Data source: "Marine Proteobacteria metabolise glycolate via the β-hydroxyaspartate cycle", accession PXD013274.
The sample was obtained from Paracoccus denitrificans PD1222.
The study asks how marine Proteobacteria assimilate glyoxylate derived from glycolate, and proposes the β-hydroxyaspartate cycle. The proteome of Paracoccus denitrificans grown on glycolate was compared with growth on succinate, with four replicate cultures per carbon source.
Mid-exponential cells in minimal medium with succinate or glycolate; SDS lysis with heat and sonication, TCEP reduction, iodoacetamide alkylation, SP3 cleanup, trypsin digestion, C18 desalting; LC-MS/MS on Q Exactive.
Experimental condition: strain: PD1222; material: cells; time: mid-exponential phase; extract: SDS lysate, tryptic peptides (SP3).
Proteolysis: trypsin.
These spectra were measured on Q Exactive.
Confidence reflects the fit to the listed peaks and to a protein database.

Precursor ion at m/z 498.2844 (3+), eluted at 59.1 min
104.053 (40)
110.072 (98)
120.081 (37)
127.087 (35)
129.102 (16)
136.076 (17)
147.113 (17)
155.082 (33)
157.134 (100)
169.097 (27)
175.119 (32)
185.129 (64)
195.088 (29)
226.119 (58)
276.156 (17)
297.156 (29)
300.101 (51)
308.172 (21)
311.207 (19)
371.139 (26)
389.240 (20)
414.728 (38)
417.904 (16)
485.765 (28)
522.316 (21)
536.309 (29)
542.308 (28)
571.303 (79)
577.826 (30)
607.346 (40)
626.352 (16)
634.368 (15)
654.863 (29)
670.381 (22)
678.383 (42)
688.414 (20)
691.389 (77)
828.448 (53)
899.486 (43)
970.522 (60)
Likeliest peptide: LAGPAIAAHGGAFLAR, probability 99%
PTMs: none
Theoretical neutral mass: 1491.8310 Da
Backbone bonds with an ion: 10 of 15
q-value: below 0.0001
Protein match: DUF1330 domain-containing protein (Pden_0599, A1AZL7)
Protein positions: 23-38
Taxon: Paracoccus denitrificans
Assignments: {"157.134": "a2", "110.072": "Imm-H", "691.389": "y7", "185.129": "b2", "970.522": "y10", "226.119": "int(AGP)", "828.448": "y8", "899.486": "y9", "414.728": "y8^2", "120.081": "Imm-F", "127.087": "int(GP-28)", "155.082": "int(GP)", "175.119": "y1", "577.826": "y12^2", "195.088": "int(HG)", "297.156": "int(AGPA)", "654.863": "y14^2", "542.308": "y11^2", "485.765": "y10^2", "169.097": "int(PA)", "417.904": "y13^3", "626.352": "y13^2", "634.368": "y6"}
Likely also present: EGMAAFLEK, 2+, precursor 498.25. Ions: y1 147.113, y2 276.156, y3 389.240, y4 536.309, y5 607.346, y6 678.383